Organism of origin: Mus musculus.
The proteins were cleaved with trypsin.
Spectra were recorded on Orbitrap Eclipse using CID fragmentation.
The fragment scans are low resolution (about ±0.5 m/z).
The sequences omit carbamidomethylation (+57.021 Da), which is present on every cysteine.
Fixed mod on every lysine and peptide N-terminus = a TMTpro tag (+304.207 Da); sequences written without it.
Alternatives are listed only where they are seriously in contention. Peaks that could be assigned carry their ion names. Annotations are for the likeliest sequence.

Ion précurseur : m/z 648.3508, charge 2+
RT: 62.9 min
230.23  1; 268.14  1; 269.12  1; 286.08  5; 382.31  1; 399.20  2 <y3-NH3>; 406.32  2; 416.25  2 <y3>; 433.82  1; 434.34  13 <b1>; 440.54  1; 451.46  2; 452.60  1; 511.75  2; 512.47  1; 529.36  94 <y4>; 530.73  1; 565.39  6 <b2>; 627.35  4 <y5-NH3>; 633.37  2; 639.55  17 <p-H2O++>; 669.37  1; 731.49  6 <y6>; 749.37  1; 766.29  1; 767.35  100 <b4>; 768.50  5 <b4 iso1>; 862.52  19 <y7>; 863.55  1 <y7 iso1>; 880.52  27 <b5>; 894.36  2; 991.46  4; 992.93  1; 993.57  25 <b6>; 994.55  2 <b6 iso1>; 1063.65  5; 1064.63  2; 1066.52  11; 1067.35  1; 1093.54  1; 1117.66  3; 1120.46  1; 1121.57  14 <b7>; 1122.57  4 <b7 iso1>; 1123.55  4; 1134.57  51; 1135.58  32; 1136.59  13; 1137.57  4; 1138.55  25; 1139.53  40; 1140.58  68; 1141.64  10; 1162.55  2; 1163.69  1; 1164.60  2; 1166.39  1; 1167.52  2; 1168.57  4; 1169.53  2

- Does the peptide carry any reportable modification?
  None to report.

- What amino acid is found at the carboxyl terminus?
  R, arginine.

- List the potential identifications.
  * EMSDIIQR (prob. 99%)

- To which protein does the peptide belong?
  Guanine nucleotide-binding protein G(t) subunit alpha-1 (Gnat1, P20612), residues 118 to 125.

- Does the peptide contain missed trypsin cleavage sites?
  No.

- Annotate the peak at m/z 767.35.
  mz=767.35; ion=b4; description=the first 4 residues (EMSD), charge 1+

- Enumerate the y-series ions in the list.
  y3, y4, y6 and y7.